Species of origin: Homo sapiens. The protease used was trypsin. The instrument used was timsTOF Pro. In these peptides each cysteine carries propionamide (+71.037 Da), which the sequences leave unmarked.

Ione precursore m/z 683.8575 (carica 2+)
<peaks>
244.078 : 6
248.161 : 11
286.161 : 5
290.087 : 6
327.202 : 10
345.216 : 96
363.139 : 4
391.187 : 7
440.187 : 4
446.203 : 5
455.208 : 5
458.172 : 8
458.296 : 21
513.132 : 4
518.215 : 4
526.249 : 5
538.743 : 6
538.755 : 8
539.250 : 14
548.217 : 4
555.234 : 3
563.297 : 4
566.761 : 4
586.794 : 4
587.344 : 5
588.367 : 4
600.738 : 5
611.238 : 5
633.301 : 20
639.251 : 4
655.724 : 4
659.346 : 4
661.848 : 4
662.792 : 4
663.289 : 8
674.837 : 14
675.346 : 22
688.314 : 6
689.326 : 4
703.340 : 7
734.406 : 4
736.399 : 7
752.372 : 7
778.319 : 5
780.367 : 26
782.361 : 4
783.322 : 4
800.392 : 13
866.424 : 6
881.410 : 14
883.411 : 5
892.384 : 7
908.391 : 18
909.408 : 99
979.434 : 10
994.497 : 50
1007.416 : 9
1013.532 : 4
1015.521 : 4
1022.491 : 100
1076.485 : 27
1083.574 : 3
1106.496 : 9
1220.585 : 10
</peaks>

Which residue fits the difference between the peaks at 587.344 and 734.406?
For a gap of 147.062, the match is phenylalanine (F), with residue mass 147.068.

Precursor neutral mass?
1365.700 Da, i.e. (m/z − 1.00728) × 2.

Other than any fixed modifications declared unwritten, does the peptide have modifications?
None.

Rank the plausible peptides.
1) REPSYFEIPTK (confidence 0.99)

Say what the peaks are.
  248.161 y2
  345.216 y3
  458.296 y4
  587.344 y5
  734.406 y6
  633.301 b5
  780.367 b6
  909.408 b7
  455.208 b7²⁺
  1022.491 b8
  1220.585 b10
  327.202 y3-H2O
  892.384 b7-NH3
  446.203 b7-H2O²⁺
  752.372 a6
  881.410 a7
  994.497 a8
  675.346 precursor-NH3²⁺
Another precursor seems to contribute: CDPAGYYCGFK/2 at m/z 683.29, with b4 458.172, y5 688.314, y7 908.391, y8 979.434, y9 1076.485